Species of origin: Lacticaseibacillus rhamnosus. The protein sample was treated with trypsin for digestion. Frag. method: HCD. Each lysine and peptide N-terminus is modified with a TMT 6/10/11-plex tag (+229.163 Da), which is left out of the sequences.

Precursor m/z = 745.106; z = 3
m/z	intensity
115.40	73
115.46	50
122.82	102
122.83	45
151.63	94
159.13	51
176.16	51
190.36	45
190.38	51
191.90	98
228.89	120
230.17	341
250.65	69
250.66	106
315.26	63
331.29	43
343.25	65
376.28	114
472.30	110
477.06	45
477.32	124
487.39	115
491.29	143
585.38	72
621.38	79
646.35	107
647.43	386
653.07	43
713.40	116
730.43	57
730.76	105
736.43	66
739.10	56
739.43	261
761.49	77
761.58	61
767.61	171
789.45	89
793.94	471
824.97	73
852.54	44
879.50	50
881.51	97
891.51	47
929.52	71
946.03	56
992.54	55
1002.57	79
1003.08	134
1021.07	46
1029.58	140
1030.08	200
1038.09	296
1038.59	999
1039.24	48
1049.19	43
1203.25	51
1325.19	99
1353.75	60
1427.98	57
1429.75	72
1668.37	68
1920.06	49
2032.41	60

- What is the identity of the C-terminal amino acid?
  K, that is, lysine.

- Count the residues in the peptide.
  The peptide is 14 residues long.

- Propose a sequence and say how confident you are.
  LELANNKTEDGLTK
ID confidence: confident

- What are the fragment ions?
  y1 at 376.28; y2 at 477.32; y4 at 647.43; y7 at 992.54; y10++ at 789.45; y11++ at 824.97; y12++ at 881.51; y13++ at 946.03; b1 at 343.25; b2 at 472.30; b3 at 585.38; b7++ at 621.38; b9++ at 736.43; b10++ at 793.94; b13++ at 929.52; a1 at 315.26; precursor-H2O+++ at 739.10; precursor-NH3+++ at 739.43; cleaved tag at 230.17

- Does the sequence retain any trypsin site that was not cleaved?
  1 in total, after K7.